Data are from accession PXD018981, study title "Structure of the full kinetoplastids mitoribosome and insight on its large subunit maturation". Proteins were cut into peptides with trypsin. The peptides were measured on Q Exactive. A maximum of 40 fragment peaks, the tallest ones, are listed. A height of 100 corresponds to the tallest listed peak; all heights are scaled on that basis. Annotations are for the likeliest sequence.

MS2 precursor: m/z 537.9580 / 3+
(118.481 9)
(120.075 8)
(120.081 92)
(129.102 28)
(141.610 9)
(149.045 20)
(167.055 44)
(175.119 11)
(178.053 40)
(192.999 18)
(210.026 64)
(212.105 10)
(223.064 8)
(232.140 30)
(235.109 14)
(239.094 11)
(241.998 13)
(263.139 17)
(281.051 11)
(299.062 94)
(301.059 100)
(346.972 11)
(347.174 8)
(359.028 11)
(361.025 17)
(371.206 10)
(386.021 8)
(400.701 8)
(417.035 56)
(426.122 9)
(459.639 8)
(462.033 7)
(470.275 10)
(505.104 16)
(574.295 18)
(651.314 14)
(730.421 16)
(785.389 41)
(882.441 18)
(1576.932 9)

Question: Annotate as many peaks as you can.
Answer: 120.081 -> imm F, 785.389 -> y7, 232.140 -> y2, 882.441 -> y8, 574.295 -> y5, 730.421 -> b6, 651.314 -> internal PPNNLD, 175.119 -> y1, 470.275 -> b4, 371.206 -> b3

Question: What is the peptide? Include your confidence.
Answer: NKQVLFPPNNLDGR
Estimated confidence: secure

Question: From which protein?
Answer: Uncharacterized protein (LtaPh_3120600, A0A640KP81, Leishmania tarentolae), residues 32 to 45.

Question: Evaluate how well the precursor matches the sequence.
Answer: Theory gives m/z 537.9582; the error is then -0.4 ppm.

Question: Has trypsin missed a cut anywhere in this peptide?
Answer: 1, on the C-terminal side of K2.

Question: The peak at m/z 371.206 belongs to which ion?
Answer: m/z 371.206, ion b3, the first 3 residues (NKQ), charge 1+.